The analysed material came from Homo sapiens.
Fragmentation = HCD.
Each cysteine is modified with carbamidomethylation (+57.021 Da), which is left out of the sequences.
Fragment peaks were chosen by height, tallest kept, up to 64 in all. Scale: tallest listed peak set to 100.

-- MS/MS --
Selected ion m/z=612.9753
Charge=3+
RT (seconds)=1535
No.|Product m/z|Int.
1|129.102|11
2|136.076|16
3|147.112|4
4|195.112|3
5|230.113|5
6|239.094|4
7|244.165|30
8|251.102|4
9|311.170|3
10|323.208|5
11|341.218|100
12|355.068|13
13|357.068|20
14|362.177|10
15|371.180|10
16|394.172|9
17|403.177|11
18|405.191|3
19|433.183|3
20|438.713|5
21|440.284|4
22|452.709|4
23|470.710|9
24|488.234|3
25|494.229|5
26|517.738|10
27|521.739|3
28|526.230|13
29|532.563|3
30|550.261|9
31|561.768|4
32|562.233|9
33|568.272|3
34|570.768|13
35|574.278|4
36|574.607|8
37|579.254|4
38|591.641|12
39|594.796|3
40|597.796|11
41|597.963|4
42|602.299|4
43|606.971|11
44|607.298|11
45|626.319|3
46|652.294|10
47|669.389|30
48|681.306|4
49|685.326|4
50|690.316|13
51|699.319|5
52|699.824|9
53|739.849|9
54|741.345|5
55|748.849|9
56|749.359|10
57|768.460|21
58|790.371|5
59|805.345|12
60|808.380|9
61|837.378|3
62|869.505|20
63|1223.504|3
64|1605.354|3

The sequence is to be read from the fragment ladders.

Neutral precursor mass: 1835.904 Da, from m/z 612.9753 at charge 3+.

y ladder, starting at 19.018 for water plus a proton, read from the C-terminus:
y1 147.112: +128.094 = K
y2 244.165: +97.053 = P
y3 341.218: +97.053 = P
y4 440.284: +99.066 = V
y6 669.389: +229.105 = possibly Q + T (order not shown)
y7 768.460: +99.071 = V
y8 869.505: +101.045 = T
Remainder from the last y ion to MH+: 967.41 = residues left unassigned

Reading the b ions from the N-terminus, with a proton (1.007) as the start:
b? 433.183: +432.176 = residues left unassigned
b? 562.233: +129.050 = E
b? 690.316: +128.083 = K
b? 805.345: +115.029 = D

Given the precursor mass, the b ion at 805.345 and the y ion at 869.505 break bonds that are 163.07 apart: Y

Partial sequence: {432.176}EKDYTV{229.105}VPPK.

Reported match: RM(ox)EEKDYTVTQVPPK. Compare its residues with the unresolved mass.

Gap 432.176 -> RM(ox)E (432.179)
Gap 229.105 -> TQ (229.106)
The peptide's calculated mass is 1835.909 Da.

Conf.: almost certain, 99%
Explained peaks: 129.10 y(1)-H2O; 136.08 immonium Y; 147.11 y(1); 195.11 internal PP; 230.11 internal TQ; 244.17 y(2); 323.21 y(3)-H2O; 341.22 y(3); 394.17 b(6)-H2O^2; 403.18 b(6)^2; 405.19 a(3); 433.18 b(3); 440.28 y(4); 526.23 b(8)-H2O^2; 562.23 b(4); 591.64 prec-CH4SO^3; 606.97 prec-H2O^3; 607.30 prec-NH3^3; 626.32 b(5)-CH4SO; 669.39 y(6); 690.32 b(5); 699.32 b(11)^2; 739.85 b(12)-H2O^2; 741.35 b(6)-CH4SO; 748.85 b(12)^2; 768.46 y(7); 805.35 b(6); 869.51 y(8)